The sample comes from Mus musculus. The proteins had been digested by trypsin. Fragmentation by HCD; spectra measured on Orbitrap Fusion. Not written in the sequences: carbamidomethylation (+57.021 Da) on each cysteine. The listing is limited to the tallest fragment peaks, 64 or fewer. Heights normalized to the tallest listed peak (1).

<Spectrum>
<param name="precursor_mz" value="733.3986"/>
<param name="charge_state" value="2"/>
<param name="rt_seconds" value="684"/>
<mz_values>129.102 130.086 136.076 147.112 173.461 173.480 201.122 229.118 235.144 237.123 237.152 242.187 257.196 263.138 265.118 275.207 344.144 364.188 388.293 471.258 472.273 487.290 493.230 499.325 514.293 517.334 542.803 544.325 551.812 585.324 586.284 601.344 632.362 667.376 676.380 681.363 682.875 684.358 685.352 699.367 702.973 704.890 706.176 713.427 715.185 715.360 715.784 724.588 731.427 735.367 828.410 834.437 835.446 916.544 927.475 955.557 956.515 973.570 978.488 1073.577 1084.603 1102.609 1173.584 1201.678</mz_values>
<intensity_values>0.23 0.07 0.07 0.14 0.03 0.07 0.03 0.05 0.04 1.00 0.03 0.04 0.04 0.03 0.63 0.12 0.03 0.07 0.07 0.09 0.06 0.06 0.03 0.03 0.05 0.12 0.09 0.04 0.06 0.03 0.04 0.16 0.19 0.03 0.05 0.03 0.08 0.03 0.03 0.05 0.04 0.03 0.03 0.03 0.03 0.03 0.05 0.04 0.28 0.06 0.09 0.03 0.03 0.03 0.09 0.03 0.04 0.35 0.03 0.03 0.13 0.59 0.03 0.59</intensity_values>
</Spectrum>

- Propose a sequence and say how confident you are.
  TYVEK(gg)VDELKK
P(correct): 99%

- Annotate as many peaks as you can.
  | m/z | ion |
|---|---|
| 129.102 | y1-H2O |
| 130.086 | y1-NH3 |
| 136.076 | immonium Y |
| 147.112 | y1 |
| 201.122 | int(VE-CO) |
| 229.118 | int(VE) |
| 235.144 | int(YV-CO) |
| 237.123 | a2 |
| 242.187 | int(LK) |
| 257.196 | y2-H2O |
| 263.138 | int(YV) |
| 265.118 | b2 |
| 275.207 | y2 |
| 344.144 | int(VDE) |
| 364.188 | b3 |
| 388.293 | y3 |
| 471.258 | int(VEK(gg)) |
| 487.290 | y7++ |
| 493.230 | b4 |
| 499.325 | y4-H2O |
| 517.334 | y4 |
| 542.803 | y8-H2O++ |
| 551.812 | y8++ |
| 586.284 | int(EK(gg)VD) |
| 601.344 | y9++ |
| 632.362 | y5 |
| 682.875 | y10++ |
| 713.427 | y6-H2O |
| 731.427 | y6 |
| 735.367 | b5 |
| 834.437 | b6 |
| 835.446 | b6 iso1 |
| 955.557 | y7-H2O |
| 973.570 | y7 |
| 1084.603 | y8-H2O |
| 1102.609 | y8 |
| 1173.584 | b9-H2O |
| 1201.678 | y9 |